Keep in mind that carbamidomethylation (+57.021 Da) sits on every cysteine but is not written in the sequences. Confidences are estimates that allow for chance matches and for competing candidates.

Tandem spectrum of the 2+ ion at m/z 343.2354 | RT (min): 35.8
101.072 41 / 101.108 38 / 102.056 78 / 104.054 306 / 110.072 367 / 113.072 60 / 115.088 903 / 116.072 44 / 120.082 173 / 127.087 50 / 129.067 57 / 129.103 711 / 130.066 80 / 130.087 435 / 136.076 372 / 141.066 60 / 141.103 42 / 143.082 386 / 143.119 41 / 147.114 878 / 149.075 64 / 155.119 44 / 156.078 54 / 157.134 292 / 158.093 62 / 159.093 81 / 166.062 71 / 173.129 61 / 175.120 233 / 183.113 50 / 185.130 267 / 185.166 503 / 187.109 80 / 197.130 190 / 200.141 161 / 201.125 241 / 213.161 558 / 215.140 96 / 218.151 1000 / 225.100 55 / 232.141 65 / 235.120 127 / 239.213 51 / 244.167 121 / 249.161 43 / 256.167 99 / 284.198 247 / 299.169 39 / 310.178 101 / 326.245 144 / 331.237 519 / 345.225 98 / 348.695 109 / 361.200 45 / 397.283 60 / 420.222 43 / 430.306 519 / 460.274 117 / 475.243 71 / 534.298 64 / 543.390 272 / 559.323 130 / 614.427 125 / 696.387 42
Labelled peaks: 218.151: y2; 115.088: a2; 147.114: y1; 129.103: y1-H2O; 213.161: int. IV; 331.237: y3; 430.306: y4; 185.166: int. IV-CO; 130.087: y1-NH3; 143.082: b2; 157.134: int. AI-CO; 543.390: y5; 185.130: int. AI; 284.198: int. AIV; 201.125: y2-NH3; 200.141: y2-H2O; 326.245: int. IVI; 614.427: y6; 256.167: b3; 397.283: int. AIVI; 101.108: immonium K
Hits:
1. AAIVIAK (0.99)
Formula: C32H60N8O8
Calculated mass: 684.4534 Da
Precursor mass error: +4.1 ppm
Share of listed intensity explained: 67%
Cleavages seen: 6 of 6
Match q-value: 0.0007
Source protein: Small ribosomal subunit protein uS5 (RPS21, Q5A900)
Location: 122-128
Observed mass: 684.456 Da
Residues the ladder does not order: none

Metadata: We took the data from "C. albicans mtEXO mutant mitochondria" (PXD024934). The analysed material came from Candida albicans. The sample: material: isolated mitochondria; extract: FASP trypsin digest. The enzyme used for digestion was trypsin. Peptides were fragmented with HCD and the spectra were recorded on LTQ Orbitrap Elite.